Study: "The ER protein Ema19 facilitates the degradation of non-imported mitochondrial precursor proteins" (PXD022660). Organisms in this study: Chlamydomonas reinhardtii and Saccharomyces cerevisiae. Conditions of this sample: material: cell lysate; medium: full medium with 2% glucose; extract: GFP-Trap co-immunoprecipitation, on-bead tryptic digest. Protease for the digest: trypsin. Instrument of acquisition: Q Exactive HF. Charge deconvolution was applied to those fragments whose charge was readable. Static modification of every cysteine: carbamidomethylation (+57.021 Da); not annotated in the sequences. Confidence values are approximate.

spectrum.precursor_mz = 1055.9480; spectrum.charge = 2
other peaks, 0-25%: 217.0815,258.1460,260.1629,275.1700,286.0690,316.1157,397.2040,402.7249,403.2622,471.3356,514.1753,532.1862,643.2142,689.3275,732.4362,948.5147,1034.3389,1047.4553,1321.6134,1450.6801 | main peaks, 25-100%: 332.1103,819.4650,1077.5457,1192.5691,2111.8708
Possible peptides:
* SEDAEEEEDEESSNKKQK: confident
PTMs: none; Molecular formula: C82H131N23O42; Calculated monoisotopic mass: 2109.8822 Da; Precursor error: -0.4 ppm; Backbone bonds with an ion: 12 of 17; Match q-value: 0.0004; Source protein: Nuclear localization sequence-binding protein (NSR1, P27476); Protein positions: 143-160; Species: Saccharomyces cerevisiae; Neutral mass: 2109.881 Da; Order not fixed by the main ion series: S1-E2, A4-E5, S13-K15, Q17-K18
What each peak is: b2 at 217.08 | y2-NH3 at 258.15 | y2 at 275.17 | b3 at 332.11 | y3 at 403.26 | b5-H2O at 514.18 | b5 at 532.19 | b6-H2O at 643.21 | y6 at 732.44 | y7 at 819.47 | y8 at 948.51 | b9 at 1034.34 | y9 at 1077.55 | y10 at 1192.57 | y11 at 1321.61 | y12 at 1450.68